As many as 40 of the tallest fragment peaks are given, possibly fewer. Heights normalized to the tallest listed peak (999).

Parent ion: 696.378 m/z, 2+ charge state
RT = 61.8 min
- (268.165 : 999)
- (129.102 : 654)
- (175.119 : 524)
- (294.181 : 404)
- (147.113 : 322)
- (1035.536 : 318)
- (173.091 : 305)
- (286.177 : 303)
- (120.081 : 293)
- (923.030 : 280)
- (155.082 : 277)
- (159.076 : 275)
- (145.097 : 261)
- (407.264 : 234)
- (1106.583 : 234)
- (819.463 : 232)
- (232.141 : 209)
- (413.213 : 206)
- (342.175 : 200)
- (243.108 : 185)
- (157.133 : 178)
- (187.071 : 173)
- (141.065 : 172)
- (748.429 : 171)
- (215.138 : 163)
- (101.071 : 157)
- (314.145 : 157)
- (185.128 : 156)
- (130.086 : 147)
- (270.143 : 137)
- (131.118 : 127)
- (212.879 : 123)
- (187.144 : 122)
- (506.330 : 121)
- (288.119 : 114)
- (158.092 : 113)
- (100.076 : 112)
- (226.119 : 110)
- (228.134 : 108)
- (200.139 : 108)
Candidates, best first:
1. ATLASEANQVIFK [99%]
PTMs: none
Chemical formula: C62H102N16O20
Theoretical neutral mass: 1390.7456 Da
Bonds covered: 9 of 12
Neutral mass: 1390.741 Da
Order taken from the database: A1-T2, S5-E6, N8-Q9
Annotated peaks:
- (268.165 : 999) (b3-H2O)
- (129.102 : 654) (y1-H2O)
- (175.119 : 524) (none)
- (294.181 : 404) (y2)
- (147.113 : 322) (y1)
- (1035.536 : 318) (y9)
- (173.091 : 305) (b2)
- (286.177 : 303) (b3)
- (120.081 : 293) (F immonium)
- (923.030 : 280) (none)
- (155.082 : 277) (b2-H2O)
- (159.076 : 275) (internal AS)
- (145.097 : 261) (a2)
- (407.264 : 234) (y3)
- (1106.583 : 234) (y10)
- (819.463 : 232) (y7)
- (232.141 : 209) (none)
- (413.213 : 206) (internal ANQV)
- (342.175 : 200) (internal NQV)
- (243.108 : 185) (internal NQ)
- (157.133 : 178) (internal LA-CO)
- (187.071 : 173) (none)
- (141.065 : 172) (internal AS-H2O)
- (748.429 : 171) (y6)
- (215.138 : 163) (internal TL)
- (101.071 : 157) (Q immonium)
- (314.145 : 157) (internal ANQ)
- (185.128 : 156) (internal LA)
- (130.086 : 147) (y1-NH3)
- (270.143 : 137) (none)
- (131.118 : 127) (none)
- (212.879 : 123) (none)
- (187.144 : 122) (internal TL-CO)
- (506.330 : 121) (y4)
- (288.119 : 114) (internal ASE)
- (158.092 : 113) (none)
- (100.076 : 112) (none)
- (226.119 : 110) (none)
- (228.134 : 108) (internal QV)
- (200.139 : 108) (internal QV-CO)

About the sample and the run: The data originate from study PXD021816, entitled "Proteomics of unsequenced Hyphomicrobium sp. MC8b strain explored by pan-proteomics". The sample was prepared from Hyphomicrobium sp. MC8b. Sample details: strain: MC8b; material: cells; medium: mineral minimal medium; time: exponential phase; genome: PRJEB40967. The digest was prepared with trypsin. The peptides were measured on Q Exactive HF.